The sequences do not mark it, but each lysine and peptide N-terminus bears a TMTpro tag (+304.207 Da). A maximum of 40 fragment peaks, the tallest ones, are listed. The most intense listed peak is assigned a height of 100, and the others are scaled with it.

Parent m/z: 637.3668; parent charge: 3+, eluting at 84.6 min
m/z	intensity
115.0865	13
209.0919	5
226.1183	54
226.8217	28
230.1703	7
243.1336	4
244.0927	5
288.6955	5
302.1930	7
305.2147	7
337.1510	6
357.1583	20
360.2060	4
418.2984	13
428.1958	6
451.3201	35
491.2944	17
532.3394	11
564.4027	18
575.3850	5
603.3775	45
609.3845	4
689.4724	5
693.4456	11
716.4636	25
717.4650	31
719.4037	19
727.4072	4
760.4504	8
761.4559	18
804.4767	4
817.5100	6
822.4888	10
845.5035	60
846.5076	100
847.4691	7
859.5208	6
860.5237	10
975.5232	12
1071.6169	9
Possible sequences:
- WLDQQIEELK (confidence 99%)
Bond coverage: 8 of 9 | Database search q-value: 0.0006 | Protein's organism: Bdellovibrio bacteriovorus
Fragment ions:
| m/z | ion |
|---|---|
| 451.3201 | y1 |
| 719.4037 | b3 |
| 564.4027 | y2 |
| 491.2944 | b1 |
| 975.5232 | b5 |
| 693.4456 | y3 |
| 822.4888 | y4 |
| 305.2147 | intact tag |
| 847.4691 | b4 |
| 804.4767 | y4-H2O |

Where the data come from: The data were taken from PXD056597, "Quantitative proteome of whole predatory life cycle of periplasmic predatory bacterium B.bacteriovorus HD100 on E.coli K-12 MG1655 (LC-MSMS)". The specimen is from Bdellovibrio bacteriovorus HD100. Protease: trypsin. Instrument of acquisition: Orbitrap Fusion Lumos.